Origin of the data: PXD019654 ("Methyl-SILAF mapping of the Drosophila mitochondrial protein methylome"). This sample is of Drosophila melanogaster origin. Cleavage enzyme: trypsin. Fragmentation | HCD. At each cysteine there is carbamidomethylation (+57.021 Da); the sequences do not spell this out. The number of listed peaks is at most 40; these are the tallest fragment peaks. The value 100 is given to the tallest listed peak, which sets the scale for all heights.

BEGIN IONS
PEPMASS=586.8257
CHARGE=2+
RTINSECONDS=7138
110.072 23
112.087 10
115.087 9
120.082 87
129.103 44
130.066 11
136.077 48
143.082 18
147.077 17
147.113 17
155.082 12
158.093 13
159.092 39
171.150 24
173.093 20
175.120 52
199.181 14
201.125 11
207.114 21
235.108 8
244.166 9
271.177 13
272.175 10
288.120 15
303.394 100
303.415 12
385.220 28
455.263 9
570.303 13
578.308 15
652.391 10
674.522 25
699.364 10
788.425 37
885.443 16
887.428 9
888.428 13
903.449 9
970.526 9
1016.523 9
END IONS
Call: RLDWGAWIR 0.90
Formula: C55H81N17O12 | Precursor error: +10.0 ppm | Explained intensity: 29% | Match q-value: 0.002 | Protein match: Large ribosomal subunit protein bL35m (mRpL35, Q8MS27) | Residues: 98-106
Fragment matches:
112.087	immonium R-NH3
158.093	y1-NH3
159.092	immonium W
175.120	y1
271.177	y2-NH3
385.220	b3
578.308	prec-NH3(2+)
699.364	b6
788.425	y6
885.443	b7
903.449	y7
1016.523	y8